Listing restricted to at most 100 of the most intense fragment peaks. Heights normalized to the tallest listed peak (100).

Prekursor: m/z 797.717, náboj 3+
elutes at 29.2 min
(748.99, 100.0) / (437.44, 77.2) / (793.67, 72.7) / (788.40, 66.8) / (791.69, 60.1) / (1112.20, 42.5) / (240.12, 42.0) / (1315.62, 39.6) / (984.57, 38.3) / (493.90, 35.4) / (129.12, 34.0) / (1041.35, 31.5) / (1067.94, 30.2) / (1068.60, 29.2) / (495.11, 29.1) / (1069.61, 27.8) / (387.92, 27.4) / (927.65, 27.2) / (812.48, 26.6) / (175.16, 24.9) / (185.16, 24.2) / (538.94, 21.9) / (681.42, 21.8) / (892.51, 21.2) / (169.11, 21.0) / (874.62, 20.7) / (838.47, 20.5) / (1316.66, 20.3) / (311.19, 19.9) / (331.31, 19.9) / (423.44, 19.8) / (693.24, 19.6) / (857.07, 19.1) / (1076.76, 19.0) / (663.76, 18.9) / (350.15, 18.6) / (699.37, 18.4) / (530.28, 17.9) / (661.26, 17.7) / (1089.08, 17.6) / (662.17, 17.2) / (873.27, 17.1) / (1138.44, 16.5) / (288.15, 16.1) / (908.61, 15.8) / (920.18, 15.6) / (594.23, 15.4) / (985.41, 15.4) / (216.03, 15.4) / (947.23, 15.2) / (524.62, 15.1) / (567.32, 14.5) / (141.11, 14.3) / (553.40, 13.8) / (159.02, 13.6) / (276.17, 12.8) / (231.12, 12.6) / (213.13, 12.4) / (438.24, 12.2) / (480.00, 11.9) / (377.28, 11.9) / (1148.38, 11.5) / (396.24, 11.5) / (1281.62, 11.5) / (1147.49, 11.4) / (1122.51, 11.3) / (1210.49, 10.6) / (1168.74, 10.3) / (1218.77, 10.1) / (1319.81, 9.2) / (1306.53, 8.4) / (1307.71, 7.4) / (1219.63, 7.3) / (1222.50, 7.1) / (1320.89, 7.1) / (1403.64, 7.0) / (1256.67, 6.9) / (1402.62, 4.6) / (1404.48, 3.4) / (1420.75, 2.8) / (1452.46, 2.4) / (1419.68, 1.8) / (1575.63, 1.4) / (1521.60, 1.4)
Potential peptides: {"PAAALNAGSVHSPSTSMATSSQYR": "99%"}
Mods: none
Chemical formula: C99H159N31O36S
Bond coverage: 12 of 23
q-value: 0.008
Taxon: Mus musculus
Termini: one end was not made by the enzyme
Order not shown by the fragments: A7-H11, P13-T15, S16-M17, A18-S20, S21-Y23
Peak identities:
* 141.11 = a2
* 169.11 = b2
* 175.16 = y1
* 240.12 = b3
* 311.19 = b4
* 396.24 = a5
* 538.94 = b12²⁺
* 553.40 = y4
* 681.42 = b15²⁺
* 791.69 = parent-H2O³⁺
* 812.48 = y7
* 920.18 = b20²⁺
* 927.65 = y18²⁺
* 984.57 = y19²⁺
* 1041.35 = y20²⁺
* 1076.76 = y21²⁺
* 1112.20 = y22²⁺
* 1147.49 = y23²⁺
* 1315.62 = y12
* 1316.66 = y12+i
* 1402.62 = y13
* 1420.75 = a16

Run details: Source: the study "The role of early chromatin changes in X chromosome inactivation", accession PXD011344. Source organism: Mus musculus. Recorded for this sample: strain: TX1072 female embryonic stem cell line or derived clone; material: embryonic stem cell nuclear extract; extract: anti-FLAG immunoprecipitation, on-bead digest. The digest was prepared with trypsin. Acquisition: HCD on Orbitrap Fusion. Expect fragment mass errors of up to 0.5 m/z.